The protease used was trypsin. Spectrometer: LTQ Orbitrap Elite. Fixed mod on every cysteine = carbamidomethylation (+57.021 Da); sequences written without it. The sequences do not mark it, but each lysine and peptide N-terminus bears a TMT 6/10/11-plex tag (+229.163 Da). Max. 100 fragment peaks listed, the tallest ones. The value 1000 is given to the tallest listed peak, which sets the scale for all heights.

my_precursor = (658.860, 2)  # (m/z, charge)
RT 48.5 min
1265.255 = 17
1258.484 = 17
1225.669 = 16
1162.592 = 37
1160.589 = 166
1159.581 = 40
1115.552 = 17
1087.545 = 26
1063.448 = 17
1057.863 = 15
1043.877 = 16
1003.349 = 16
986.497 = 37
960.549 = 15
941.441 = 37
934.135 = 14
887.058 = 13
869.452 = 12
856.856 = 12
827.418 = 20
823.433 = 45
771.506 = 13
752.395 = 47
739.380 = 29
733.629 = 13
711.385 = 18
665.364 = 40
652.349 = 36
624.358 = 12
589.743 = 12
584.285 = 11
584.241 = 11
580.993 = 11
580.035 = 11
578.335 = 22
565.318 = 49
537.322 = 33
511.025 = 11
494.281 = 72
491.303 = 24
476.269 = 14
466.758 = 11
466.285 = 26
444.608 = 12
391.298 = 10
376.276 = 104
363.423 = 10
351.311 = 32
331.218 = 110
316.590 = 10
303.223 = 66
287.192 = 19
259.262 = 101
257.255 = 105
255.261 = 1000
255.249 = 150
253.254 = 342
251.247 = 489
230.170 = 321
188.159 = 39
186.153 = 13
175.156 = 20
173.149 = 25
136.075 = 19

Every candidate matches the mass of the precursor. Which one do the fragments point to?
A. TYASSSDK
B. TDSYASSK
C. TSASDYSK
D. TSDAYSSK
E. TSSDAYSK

Candidate A: TYASSSDK.

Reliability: 0.99
Ions assigned: 136.08: immonium Y; 230.17: cleaved tag; 303.22: a1; 331.22: b1; 376.28: y1; 466.29: a2; 476.27: b2-H2O; 491.30: y2; 494.28: b2; 537.32: a3; 565.32: b3; 578.34: y3; 624.36: a4; 652.35: b4; 665.36: y4; 711.39: a5; 739.38: b5; 752.40: y5; 823.43: y6; 941.44: b7; 986.50: y7